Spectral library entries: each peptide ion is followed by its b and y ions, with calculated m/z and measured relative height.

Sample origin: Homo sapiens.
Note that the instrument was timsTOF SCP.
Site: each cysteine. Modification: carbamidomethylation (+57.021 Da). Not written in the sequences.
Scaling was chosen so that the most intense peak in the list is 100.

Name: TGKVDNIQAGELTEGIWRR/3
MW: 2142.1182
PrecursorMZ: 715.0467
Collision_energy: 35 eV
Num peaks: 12
287.171 84 b3
344.206 68 y5++
386.240 65 b4
501.267 16 b5
630.383 36 y4
708.373 74 y12++
728.394 35 b7
764.915 100 y13++
821.937 94 y14++
879.450 56 y15++
928.984 71 y16++
985.010 63 b18++

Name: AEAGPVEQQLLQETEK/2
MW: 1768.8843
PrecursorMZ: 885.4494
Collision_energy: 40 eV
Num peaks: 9
377.203 90 y3
506.246 74 y4
525.267 88 b6
634.304 100 y5
747.388 85 y6
860.472 18 y7
910.427 54 b9
1116.589 55 y9
1245.632 35 y10

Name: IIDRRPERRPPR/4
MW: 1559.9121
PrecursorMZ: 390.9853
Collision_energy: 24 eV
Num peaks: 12
272.172 50 y2
327.706 54 b5++
341.217 69 y5++
342.202 71 b3
369.224 63 y3
376.232 100 b6++
440.754 51 b7++
454.265 51 y7++
498.303 45 b4
518.804 37 b8++
525.326 32 y4
532.315 69 y8++

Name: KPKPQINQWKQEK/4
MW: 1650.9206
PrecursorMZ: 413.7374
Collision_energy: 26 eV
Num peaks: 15
276.155 60 y2
404.214 100 y3
480.749 33 y7++
532.309 35 y4
537.291 60 y8++
560.817 48 b9++
579.361 48 b5
601.320 39 y9++
649.846 82 y10++
718.388 67 y5
806.488 6 b7
846.447 34 y6
960.490 29 y7
1073.574 31 y8
1201.632 50 y9

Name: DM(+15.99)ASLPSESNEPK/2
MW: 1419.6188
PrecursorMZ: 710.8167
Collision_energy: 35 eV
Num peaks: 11
244.166 20 y2
334.107 16 b3
421.139 29 b4
487.251 16 y4
574.283 16 y5
703.326 20 y6
718.308 6 b7
790.358 5 y7
887.411 100 y8
1000.495 14 y9
1158.564 10 y11

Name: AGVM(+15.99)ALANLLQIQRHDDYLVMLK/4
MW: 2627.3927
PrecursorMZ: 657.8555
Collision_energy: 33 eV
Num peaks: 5
391.237 56 y3
603.390 100 y5
630.328 61 b7
709.366 91 y11++
829.938 83 y13++

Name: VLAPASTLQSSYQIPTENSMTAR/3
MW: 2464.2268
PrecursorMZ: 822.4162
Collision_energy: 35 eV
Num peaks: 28
246.156 15 y2
284.197 10 b3
347.204 16 y3
381.250 9 b4
452.287 17 b5
478.244 24 y4
503.735 100 y9++
539.319 18 b6
560.277 17 y10++
565.276 27 y5
624.306 17 y11++
640.366 20 b7
679.319 8 y6
749.354 15 y13++
753.451 12 b8
792.870 17 y14++
808.362 15 y7
881.509 17 b9
909.409 7 y8
968.541 10 b10
1006.462 33 y9
1007.481 4 y18++
1055.573 15 b11
1091.526 23 y20++
1119.546 20 y10
1247.605 13 y11
1346.695 15 b13
1459.779 11 b14

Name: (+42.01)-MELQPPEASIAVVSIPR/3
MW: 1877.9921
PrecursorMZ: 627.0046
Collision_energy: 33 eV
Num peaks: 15
272.172 21 y2
303.101 46 b2
416.185 35 b3
472.288 57 y4
544.244 13 b4
571.332 14 y11++
571.356 73 y5
619.859 27 y12++
668.385 100 y13++
670.425 25 y6
741.462 31 y7
854.546 23 y8
941.578 26 y9
1012.615 27 y10
1238.710 16 y12

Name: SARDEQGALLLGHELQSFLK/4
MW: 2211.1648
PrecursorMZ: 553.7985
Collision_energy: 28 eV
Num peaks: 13
408.186 100 b8++
501.274 75 y8++
559.247 58 b5
586.327 74 y10++
642.869 86 y11++
687.306 80 b6
699.411 66 y12++
744.327 13 b7
815.364 25 b8
864.483 39 y7
1041.532 67 b10
1058.563 53 y9
1211.638 41 b12

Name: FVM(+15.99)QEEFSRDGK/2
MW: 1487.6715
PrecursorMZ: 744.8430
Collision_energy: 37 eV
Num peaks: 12
247.144 100 b2
394.180 82 b3
475.262 78 y4
522.238 82 b4
562.294 42 y5
651.281 77 b5
709.363 95 y6
780.323 79 b6
838.405 54 y7
967.448 23 y8
1095.506 21 y9
1170.525 54 b9

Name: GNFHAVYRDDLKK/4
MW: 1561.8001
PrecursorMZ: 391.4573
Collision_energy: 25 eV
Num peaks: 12
275.208 29 y2
387.727 89 y6++
388.292 58 y3
469.259 100 y7++
503.319 50 y4
518.793 86 y8++
554.311 86 y9++
588.265 37 b10++
618.346 39 y5
622.841 62 y10++
937.510 36 y7
1036.579 34 y8

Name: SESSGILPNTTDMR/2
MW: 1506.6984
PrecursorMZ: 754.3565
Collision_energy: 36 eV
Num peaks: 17
304.114 46 b3
306.159 58 y2
391.146 53 b4
421.186 33 y3
448.167 48 b5
522.234 43 y4
561.251 82 b6
623.282 13 y5
674.336 21 b7
737.325 29 y6
834.377 88 y7
885.431 28 b9
947.461 100 y8
1060.546 35 y9
1117.567 21 y10
1204.599 28 y11
1291.631 21 y12